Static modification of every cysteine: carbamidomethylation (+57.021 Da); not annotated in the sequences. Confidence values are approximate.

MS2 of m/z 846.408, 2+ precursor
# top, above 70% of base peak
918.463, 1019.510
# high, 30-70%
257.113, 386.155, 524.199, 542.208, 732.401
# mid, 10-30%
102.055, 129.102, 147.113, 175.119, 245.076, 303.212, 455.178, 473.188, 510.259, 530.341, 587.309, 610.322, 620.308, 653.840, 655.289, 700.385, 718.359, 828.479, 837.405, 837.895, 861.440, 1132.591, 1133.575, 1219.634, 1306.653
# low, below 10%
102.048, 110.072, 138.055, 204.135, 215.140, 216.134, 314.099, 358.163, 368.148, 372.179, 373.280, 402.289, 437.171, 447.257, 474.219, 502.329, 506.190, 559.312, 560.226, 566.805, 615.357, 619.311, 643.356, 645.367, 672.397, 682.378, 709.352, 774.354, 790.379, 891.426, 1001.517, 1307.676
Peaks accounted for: 102.055 [imm(E)] | 129.102 [y1-18] | 147.113 [y1] | 215.140 [int(LT)] | 245.076 [int(DE)] | 257.113 [b2] | 303.212 [y2] | 358.163 [a3] | 368.148 [b3-18] | 386.155 [b3] | 402.289 [y3] | 455.178 [b4-18] | 473.188 [b4] | 510.259 [y9(2+)] | 530.341 [y4] | 542.208 [b5-18] | 560.226 [b5] | 566.805 [y10(2+)] | 610.322 [y11(2+)] | 645.367 [y5] | 653.840 [y12(2+)] | 655.289 [b6-18] | 709.352 [y13-18(2+)] | 718.359 [y13(2+)] | 732.401 [y6] | 774.354 [b7] | 837.405 [precursor-18(2+)] | 837.895 [precursor-17(2+)] | 861.440 [y7] | 918.463 [y8] | 1001.517 [y9-18] | 1019.510 [y9] | 1132.591 [y10] | 1219.634 [y11] | 1306.653 [y12]
ID: (fo)-IDESSLTGESDQVRK (0.90)
Mods: formylation on the N-terminus
Chemical formula: C68H114N20O30
Theoretical neutral mass: 1690.8010 Da
Cleavages seen: 13 of 14
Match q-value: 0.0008
Protein match: Plasma membrane calcium-transporting ATPase 2 (Atp2b2, Q9R0K7)
Location: 236-250
Order not fixed by the main ion series: I1-D2

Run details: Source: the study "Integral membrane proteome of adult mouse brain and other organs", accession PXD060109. The sample analysed here came from Mus musculus. Recorded for this sample: genotype: wild type; material: forebrain; extract: integral membrane fraction (carbonate-extracted); time: adult. Protein digestion was performed with trypsin.